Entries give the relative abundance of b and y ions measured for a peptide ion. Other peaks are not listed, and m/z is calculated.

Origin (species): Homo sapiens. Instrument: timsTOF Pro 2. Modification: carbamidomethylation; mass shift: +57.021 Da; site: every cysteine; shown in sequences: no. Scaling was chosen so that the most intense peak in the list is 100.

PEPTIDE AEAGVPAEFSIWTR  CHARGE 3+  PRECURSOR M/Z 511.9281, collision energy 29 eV
276.167 29 y2
329.146 37 b4
428.214 100 b5
462.246 41 y3
525.267 31 b6
553.785 49 y9++
575.330 62 y4
596.304 29 b7
662.362 85 y5
725.346 29 b8
809.430 26 y6
938.473 35 y7
1009.510 26 y8
1106.563 17 y9

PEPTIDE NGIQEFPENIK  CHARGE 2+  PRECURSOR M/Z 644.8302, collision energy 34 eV
260.197 57 y2
285.156 61 b3
413.214 60 b4
503.282 52 y4
542.257 54 b5
600.335 100 y5
747.404 43 y6
876.446 53 y7
915.421 59 b8
1004.505 54 y8
1174.610 19 y10

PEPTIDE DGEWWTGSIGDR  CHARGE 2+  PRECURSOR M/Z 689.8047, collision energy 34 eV
302.098 38 b3
347.167 47 y3
460.251 69 y4
488.178 42 b4
547.283 26 y5
604.305 100 y6
674.257 19 b5
705.353 38 y7
775.305 34 b6
832.326 51 b7
891.432 89 y8
1077.511 19 y9

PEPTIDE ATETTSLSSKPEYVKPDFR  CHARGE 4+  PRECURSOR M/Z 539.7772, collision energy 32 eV
267.637 72 y4++
302.135 50 b3
322.187 55 y2
403.182 42 b4
462.751 69 y7++
527.272 76 y8++
534.267 58 y4
575.798 100 y9++
591.262 25 b6
662.362 70 y5
683.362 51 y11++
704.346 51 b7
726.878 73 y12++
761.430 59 y6
783.420 53 y13++
791.378 38 b8
826.936 9 y14++
877.460 63 y15++
924.494 64 y7
927.983 51 y16++
991.491 38 b18++
1150.589 75 y9
1278.684 33 y10

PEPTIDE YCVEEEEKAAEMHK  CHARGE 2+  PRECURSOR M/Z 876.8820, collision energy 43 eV
284.172 100 y2
324.101 42 b2
415.212 66 y3
423.170 52 b3
544.255 64 y4
552.212 55 b4
615.292 35 y5
686.329 45 y6
810.297 38 b6
814.424 25 y7
939.340 32 b7
943.467 26 y8
1072.509 64 y9
1201.552 36 y10
1429.663 41 y12

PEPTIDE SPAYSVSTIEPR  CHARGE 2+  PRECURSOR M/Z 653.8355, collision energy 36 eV
256.129 81 b3
419.193 49 b4
605.293 100 b6
702.378 71 y6
801.446 66 y7
888.479 55 y8
1051.542 41 y9
1122.579 41 y10